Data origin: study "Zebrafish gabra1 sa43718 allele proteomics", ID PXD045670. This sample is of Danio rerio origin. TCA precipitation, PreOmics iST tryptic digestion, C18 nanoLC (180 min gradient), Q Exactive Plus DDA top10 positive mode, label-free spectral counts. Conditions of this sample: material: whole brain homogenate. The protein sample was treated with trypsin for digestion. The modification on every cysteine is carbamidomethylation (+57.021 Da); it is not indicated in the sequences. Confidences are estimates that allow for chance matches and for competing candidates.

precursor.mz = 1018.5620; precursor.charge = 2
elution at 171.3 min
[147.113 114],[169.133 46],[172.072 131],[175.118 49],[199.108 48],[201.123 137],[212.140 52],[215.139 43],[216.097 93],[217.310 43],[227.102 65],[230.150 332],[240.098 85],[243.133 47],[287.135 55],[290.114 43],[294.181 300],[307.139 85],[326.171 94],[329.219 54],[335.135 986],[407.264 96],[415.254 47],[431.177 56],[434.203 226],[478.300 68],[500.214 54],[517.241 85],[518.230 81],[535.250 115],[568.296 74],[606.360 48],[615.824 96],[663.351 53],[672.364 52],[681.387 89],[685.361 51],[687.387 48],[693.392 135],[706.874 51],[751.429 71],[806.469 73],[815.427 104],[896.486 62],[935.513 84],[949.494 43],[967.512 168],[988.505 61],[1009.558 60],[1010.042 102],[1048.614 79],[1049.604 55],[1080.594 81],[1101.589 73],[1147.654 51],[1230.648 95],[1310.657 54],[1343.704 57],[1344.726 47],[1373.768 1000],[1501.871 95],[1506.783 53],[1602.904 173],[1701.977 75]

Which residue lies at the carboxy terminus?
Residue: lysine (K).

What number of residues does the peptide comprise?
Residues: 18.

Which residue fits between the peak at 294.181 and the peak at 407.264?
For a gap of 113.083, the match is leucine or isoleucine (L/I), with residue mass 113.084.

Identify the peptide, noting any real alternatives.
NGYVTKPEVIELSQAIFK, secure, 99%

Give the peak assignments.
147.113 is y1+, 294.181 is y2+, 407.264 is y3+, 478.300 is y4+, 606.360 is y5+, 693.392 is y6+, 806.469 is y7+, 935.513 is y8+, 1048.614 is y9+, 1147.654 is y10+, 1373.768 is y12+, 687.387 is y12++, 1501.871 is y13+, 751.429 is y13++, 1602.904 is y14+, 1701.977 is y15+, 172.072 is b2+, 335.135 is b3+, 434.203 is b4+, 535.250 is b5+, 663.351 is b6+, 988.505 is b9+, 1101.589 is b10+, 1230.648 is b11+, 615.824 is b11++, 1343.704 is b12+, 672.364 is b12++, 815.427 is b15++, 517.241 is b5-H2O+, 518.230 is b5-NH3+, 706.874 is b13-H2O++, 307.139 is a3+, 1009.558 is prec-H2O++, 1010.042 is prec-NH3++, 199.108 is int. PE-CO, 201.123 is int. VT, 212.140 is int. TK-H2O, 215.139 is int. IE-CO, 216.097 is int. SQ, 227.102 is int. PE, 230.150 is int. TK, 243.133 is int. IE, 287.135 is int. SQA, 326.171 is int. PEV, 329.219 is int. VTK, 568.296 is int. PEVIE

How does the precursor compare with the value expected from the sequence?
The error is +5.1 ppm relative to the theoretical m/z of 1018.5568.

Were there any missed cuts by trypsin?
There are none.

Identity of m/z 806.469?
That peak, m/z 806.469, is y7+: the last 7 residues (LSQAIFK), charge 1+.